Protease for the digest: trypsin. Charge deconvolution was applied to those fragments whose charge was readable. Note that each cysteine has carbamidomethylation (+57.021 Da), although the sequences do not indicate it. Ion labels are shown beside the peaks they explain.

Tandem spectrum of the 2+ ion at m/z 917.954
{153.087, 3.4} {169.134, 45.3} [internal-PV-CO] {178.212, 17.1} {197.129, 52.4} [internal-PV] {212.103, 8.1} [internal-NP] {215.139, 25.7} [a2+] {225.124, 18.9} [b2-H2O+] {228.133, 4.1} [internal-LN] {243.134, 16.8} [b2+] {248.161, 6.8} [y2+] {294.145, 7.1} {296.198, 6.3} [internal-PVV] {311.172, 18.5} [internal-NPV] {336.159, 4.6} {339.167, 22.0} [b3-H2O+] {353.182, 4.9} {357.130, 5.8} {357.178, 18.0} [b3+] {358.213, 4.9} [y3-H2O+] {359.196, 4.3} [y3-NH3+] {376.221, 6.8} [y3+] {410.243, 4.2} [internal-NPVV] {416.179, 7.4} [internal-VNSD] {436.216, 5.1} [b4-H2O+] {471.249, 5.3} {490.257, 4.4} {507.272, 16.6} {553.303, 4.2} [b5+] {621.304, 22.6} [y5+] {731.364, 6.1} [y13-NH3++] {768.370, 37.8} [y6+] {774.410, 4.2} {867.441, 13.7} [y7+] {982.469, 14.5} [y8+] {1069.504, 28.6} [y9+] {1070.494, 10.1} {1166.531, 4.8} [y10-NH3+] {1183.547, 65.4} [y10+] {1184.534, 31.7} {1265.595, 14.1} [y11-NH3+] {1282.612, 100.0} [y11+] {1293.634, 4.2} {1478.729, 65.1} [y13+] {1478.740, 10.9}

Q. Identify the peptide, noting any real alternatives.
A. ELNPVVNSDVFNMQTK
Probability correct: 0.99
Competing matches: none close